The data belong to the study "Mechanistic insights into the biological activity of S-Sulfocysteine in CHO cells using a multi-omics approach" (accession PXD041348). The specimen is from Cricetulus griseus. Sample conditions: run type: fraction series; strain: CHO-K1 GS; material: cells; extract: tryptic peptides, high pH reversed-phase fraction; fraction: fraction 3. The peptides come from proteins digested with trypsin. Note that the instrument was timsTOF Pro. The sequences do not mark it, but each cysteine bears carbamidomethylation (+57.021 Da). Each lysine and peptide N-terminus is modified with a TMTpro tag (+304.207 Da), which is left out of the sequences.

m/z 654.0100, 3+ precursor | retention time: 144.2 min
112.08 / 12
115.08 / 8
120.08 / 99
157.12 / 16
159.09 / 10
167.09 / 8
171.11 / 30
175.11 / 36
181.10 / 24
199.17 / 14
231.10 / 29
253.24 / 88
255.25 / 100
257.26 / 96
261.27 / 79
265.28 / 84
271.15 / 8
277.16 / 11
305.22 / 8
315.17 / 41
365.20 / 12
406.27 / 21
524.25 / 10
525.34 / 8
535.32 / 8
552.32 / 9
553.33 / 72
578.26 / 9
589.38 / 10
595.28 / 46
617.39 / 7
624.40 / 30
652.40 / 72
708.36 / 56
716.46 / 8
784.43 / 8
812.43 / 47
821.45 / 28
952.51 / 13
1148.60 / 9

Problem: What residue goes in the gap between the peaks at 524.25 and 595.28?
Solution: Measured gap 71.03 versus residue mass 71.04: a match to alanine (A).

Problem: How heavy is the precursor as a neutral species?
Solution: 1959.008 Da, obtained as 3 × (m/z − 1.00728).

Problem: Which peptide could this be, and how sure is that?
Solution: TFVCPTEIIAFSDR [very strong]

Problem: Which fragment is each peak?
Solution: [(120.08, "imm F"), (231.10, "int. TE"), (406.27, "b1"), (524.25, "y4"), (525.34, "a2"), (535.32, "b2-H2O"), (553.33, "b2"), (578.26, "y5-NH3"), (595.28, "y5"), (624.40, "a3"), (652.40, "b3"), (708.36, "y6"), (784.43, "a4"), (812.43, "b4"), (821.45, "y7"), (1148.60, "y10")]

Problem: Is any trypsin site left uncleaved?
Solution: No missed cleavages.

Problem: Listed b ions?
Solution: b1, b2, b3 and b4.